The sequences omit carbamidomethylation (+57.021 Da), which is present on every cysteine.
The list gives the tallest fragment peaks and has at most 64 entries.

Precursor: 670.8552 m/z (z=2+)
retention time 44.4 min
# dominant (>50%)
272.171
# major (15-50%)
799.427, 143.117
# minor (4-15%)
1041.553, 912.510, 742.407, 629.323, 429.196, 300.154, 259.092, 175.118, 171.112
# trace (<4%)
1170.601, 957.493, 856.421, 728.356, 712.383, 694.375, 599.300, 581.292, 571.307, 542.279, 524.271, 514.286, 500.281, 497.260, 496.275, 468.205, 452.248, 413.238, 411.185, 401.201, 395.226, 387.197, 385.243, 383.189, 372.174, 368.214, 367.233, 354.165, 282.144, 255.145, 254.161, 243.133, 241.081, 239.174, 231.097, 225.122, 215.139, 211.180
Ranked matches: {"GLEELGIELDPR": 0.99}
Monoisotopic mass: 1339.6983 Da | Mass error: -1.9 ppm | Protein: Dihydrolipoyl dehydrogenase, mitochondrial (DLD, P09622) | Protein positions: 323-334 | Species: Homo sapiens | Neutral mass: 1339.696 Da
Explained peaks: y_2 272.171, y_7 799.427, a_2 143.117, b_2 171.112, y_8 912.510, internal-EE 259.092, y_5 629.323, b_3 300.154, y_1 175.118, b_4 429.196, y_9 1041.553, y_6 742.407, internal-LEE 372.174, internal-EE-18 241.081, b_4-18 411.185, internal-LEE-18 354.165, a_5 514.286, y_2-17 255.145, y_4 500.281, internal-LE 243.133, b_5 542.279, y_10 1170.601, a_4 401.201, b_6 599.300, internal-ELGI 413.238, y_2-18 254.161, internal-LE-28 215.139, b_5-18 524.271, internal-LE-18 225.122, b_7 712.383, y_3 387.197, internal-EE-28 231.097, a_6 571.307, b_7-18 694.375, b_6-18 581.292, b_3-18 282.144

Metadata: Taxonomy: Homo sapiens. Fragmentation by HCD.